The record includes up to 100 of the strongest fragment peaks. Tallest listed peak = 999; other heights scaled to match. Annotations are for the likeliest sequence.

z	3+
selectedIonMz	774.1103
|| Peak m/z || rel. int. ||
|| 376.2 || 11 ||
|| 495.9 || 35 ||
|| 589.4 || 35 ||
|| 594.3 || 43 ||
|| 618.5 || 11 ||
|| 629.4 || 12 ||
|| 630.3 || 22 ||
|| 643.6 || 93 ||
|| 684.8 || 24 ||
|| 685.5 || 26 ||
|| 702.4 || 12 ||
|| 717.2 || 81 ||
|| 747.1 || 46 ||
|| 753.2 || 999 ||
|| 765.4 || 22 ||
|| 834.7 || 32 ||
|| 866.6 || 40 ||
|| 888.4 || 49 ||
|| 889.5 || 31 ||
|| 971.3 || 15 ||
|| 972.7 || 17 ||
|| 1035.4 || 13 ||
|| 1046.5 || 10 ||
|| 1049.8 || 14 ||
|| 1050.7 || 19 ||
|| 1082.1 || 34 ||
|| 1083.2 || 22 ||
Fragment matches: 589.4 [y_3 +NVK[TMT6plex]] | 888.4 [y_6 +PSD] | 1035.4 [y_7 +M[Oxidation]] | 495.9 [b_5++] | 594.3 [b_7++ +PV] | 643.6 [b_8++ +V] | 717.2 [b_9++ +M[Oxidation]] | 765.4 [b_10++ +P] | 866.6 [b_12++ +SD] | 889.5 [y_6 iso1]
Call: [TMT6plex]-STSQK[TMT6plex]PVVM[Oxidation]PSDNVK[TMT6plex], firm, 99%
Modifications: a TMT 6/10/11-plex tag on the N-terminus, a TMT 6/10/11-plex tag on K5, oxidation on M9 and a TMT 6/10/11-plex tag on K15 | Error: +0.6 ppm | Matched intensity: 25% | Bonds covered: 6 of 14 | Source protein: RNA-binding protein SGN1 (SGN1, P40561) | Protein's organism: Saccharomyces cerevisiae | Stretches of unproven order: S1-K5, P6-V7, S11-D12, N13-K15

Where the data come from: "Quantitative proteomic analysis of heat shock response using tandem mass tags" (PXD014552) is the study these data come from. Organism of origin: Saccharomyces cerevisiae. The fragment scans are low resolution (about ±0.5 m/z).